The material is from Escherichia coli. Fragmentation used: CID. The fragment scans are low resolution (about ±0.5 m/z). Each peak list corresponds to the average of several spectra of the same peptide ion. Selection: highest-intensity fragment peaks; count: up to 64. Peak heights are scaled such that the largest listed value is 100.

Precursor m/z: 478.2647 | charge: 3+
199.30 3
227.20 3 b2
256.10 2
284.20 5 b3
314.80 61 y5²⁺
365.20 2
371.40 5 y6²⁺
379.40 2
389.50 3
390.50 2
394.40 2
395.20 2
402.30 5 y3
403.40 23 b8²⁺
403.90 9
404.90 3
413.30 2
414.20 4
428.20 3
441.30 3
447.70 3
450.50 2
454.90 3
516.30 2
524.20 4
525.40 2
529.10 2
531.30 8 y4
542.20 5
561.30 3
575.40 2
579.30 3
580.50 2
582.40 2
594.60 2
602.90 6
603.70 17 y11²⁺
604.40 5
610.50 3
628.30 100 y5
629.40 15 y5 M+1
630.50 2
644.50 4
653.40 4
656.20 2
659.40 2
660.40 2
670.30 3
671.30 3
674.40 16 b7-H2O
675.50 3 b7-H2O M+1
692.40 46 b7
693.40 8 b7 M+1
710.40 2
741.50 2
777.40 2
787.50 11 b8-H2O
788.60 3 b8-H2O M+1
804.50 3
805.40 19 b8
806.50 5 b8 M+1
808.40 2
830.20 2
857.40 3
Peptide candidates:
* IIGTGSYLPEQVR (99%)
Bonds covered: 6 of 12; Protein's organism: Escherichia coli